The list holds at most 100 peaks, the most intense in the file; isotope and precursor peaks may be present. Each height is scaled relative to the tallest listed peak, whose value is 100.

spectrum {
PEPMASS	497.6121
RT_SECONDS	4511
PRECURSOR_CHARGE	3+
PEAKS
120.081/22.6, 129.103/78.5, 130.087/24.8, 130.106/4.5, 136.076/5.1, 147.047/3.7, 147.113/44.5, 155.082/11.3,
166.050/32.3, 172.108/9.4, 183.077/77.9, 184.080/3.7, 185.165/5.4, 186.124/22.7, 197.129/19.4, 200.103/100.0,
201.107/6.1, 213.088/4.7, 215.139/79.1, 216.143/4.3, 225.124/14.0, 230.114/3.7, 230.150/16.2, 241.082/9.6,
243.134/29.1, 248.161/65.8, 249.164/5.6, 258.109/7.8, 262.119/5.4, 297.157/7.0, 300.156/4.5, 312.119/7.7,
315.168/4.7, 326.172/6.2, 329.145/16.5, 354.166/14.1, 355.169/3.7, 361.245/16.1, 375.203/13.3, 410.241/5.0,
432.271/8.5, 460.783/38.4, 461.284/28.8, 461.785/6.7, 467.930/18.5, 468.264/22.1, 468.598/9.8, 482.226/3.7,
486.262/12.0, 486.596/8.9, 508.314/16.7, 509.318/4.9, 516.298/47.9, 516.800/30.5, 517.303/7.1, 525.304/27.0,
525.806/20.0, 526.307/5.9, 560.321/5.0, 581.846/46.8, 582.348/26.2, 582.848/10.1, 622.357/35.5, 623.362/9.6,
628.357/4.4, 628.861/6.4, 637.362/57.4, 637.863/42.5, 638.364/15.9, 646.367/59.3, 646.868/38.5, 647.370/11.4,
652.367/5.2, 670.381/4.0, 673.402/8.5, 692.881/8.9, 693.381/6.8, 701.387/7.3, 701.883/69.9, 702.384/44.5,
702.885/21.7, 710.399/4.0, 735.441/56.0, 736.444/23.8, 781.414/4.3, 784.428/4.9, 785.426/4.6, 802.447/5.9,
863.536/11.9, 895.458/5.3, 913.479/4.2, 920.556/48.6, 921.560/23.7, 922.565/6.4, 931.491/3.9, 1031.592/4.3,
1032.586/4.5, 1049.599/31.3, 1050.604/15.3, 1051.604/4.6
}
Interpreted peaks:
147.113,y1+ +K
248.161,y2+ +T
361.245,y3+ +L
508.314,y4+ +F
622.357,y5+ +N
735.441,y6+ +L
863.536,y7+ +K
432.271,y7++
920.556,y8+ +G
460.783,y8++
1049.599,y9+ +E
525.304,y9++
581.846,y10++ +L
646.367,y11++ +E
710.399,y12++ +Q
200.103,b2+ +AQ
329.145,b3+ +E
129.103,y1-H2O+
130.087,y1-NH3+
230.150,y2-H2O+
1031.592,y9-H2O+
516.298,y9-H2O++
637.362,y11-H2O++
701.387,y12-H2O++
701.883,y12-NH3++
183.077,b2-NH3+
312.119,b3-NH3+
172.108,a2+
186.124,int GK
197.129,int LT-H2O
215.139,int LT
225.124,int EL-H2O
230.114,int QE-CO
243.134,int EL
258.109,int QE
262.119,int NF
297.157,int EGK-H2O
300.156,int LEG
315.168,int EGK
375.203,int LNF
120.081,F immonium
130.106,y1-H2O+ iso1
184.080,b2-NH3+ iso1
201.107,b2+ iso1
216.143,int LT iso1
249.164,y2+ iso1
461.284,y8++ iso1
461.785,y8++ iso2
509.318,y4+ iso1
516.800,y9-H2O++ iso1
517.303,y9-H2O++ iso2
525.806,y9++ iso1
526.307,y9++ iso2
582.348,y10++ iso1
582.848,y10++ iso2
623.362,y5+ iso1
637.863,y11-H2O++ iso1
638.364,y11-H2O++ iso2
646.868,y11++ iso1
647.370,y11++ iso2
702.384,y12-NH3++ iso1
702.885,y12-NH3++ iso2
736.444,y6+ iso1
921.560,y8+ iso1
922.565,y8+ iso2
1050.604,y9+ iso1
1051.604,y9+ iso2
Proposed sequence: AQELEGKLNFLTK (confidence 99%)
Molecular formula: C67H111N17O21; Calculated mass: 1489.8140 Da; Mass error: +0.3 ppm; Explained intensity: 86%; Backbone bonds with an ion: 12 of 12; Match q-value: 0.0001; Protein match: Apolipoprotein L2 (APOL2, Q9BQE5); Protein positions: 314-326; Neutral mass: 1489.814 Da

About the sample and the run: The sample originates from Homo sapiens. Sample conditions: strain: LX-2; material: cell lysate; treatment: TGF-β1. Proteins were subjected to digestion with trypsin. Spectra were recorded on Q Exactive using HCD fragmentation.